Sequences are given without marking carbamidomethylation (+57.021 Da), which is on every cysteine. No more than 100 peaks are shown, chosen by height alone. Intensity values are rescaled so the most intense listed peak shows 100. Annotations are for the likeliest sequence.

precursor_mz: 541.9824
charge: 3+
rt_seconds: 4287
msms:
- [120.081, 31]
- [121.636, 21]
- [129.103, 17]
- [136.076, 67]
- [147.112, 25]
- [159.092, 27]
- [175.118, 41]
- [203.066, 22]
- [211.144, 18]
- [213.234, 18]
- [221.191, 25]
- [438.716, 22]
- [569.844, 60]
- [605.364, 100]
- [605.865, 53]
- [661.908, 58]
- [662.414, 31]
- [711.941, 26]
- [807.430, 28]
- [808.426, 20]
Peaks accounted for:
175.118,y1 +R
569.844,y10(2+)
605.364,y11(2+) +A
661.908,y12(2+) +L
203.066,b2 +SD
211.144,internal-PL
159.092,immonium W
605.865,y11(2+)+i
662.414,y12(2+)+i
Putative IDs:
1) SDVLAAWAGIRPLVR, probability 90%
Formula: C74H122N22O19
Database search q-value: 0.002
Protein: Glycerol-3-phosphate dehydrogenase (ASPBRDRAFT_122007, A0A1L9URF5)
Species: Aspergillus brasiliensis
Measured neutral mass: 1622.925 Da

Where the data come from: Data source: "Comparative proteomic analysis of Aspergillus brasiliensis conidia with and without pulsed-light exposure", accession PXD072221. The specimen is from Aspergillus brasiliensis CBS 101740. Conditions of this sample: strain: CBS 101740; material: conidia; treatment: untreated control; dose: 0 J/cm2. The protease used was trypsin. Spectrometer: Q Exactive HF.